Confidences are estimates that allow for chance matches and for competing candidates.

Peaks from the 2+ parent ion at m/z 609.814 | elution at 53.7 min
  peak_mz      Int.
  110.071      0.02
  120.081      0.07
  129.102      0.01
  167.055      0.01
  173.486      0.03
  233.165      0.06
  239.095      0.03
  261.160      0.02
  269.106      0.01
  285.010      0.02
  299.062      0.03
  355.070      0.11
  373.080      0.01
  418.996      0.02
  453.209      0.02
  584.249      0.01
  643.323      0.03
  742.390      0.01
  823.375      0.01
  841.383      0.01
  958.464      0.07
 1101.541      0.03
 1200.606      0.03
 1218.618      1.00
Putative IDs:
#1 FLTDVHMKEV [0.90]
Mods: none | Calculated mass: 1217.6114 Da | Explained intensity: 78% | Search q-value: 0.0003 | Organism: Homo sapiens | Residues the ladder does not order: F1-L2, T3-D4, H6-E9
Ions assigned:
110.071  Imm-H
120.081  Imm-F
233.165  a2
261.160  b2
643.323  y5
742.390  y6
958.464  y8
1101.541  b9
1218.618  prec

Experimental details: Derived from Homo sapiens. Recorded for this sample: run type: fraction series; strain: SK-N-MC expressing HLA-A*02:01; material: cells; health: Ewing sarcoma; treatment: untreated; extract: HLA class I peptides (bb7.2 immunoprecipitation); fraction: 10. No protease was used to prepare these peptides. Acquisition was done on Orbitrap Fusion.